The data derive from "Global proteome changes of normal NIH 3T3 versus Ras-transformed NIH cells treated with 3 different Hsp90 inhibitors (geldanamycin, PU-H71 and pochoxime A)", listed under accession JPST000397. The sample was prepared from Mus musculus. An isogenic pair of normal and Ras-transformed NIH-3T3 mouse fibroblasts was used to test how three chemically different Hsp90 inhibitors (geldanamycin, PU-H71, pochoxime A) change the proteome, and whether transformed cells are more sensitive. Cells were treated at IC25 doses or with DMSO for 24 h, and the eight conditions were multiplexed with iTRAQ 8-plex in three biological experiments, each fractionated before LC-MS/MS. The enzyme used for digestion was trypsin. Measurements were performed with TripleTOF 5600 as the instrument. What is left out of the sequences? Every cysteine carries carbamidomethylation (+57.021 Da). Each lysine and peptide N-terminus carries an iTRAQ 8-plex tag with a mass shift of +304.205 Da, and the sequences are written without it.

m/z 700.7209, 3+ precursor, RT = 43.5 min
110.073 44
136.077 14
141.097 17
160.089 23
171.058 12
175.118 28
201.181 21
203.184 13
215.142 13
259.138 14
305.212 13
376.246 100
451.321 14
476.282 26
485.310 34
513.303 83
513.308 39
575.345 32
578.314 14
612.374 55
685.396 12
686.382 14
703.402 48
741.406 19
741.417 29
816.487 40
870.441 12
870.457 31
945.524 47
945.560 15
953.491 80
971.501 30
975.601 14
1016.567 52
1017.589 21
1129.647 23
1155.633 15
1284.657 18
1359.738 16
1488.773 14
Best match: AHVEETLAEIQVSLTR, almost certain, 99%
PTMs: only the fixed ones | Chemical formula: C84[13C]7H154N25[15N]O30 | Matched intensity: 75%
Annotated peaks: 110.07 immonium H, 175.12 y1, 259.14 y2-NH3, 305.21 tag ion, 376.25 b1, 476.28 y4, 485.31 a2, 513.31 b2, 575.35 y5, 578.31 b8++, 612.37 b3, 685.40 y6-H2O, 686.38 y6-NH3, 703.40 y6, 741.42 b4, 816.49 y7, 870.46 b5, 945.52 y8, 953.49 b6-H2O, 971.50 b6, 1016.57 y9, 1129.65 y10, 1155.63 b8, 1284.66 b9, 1359.74 y12, 1488.77 y13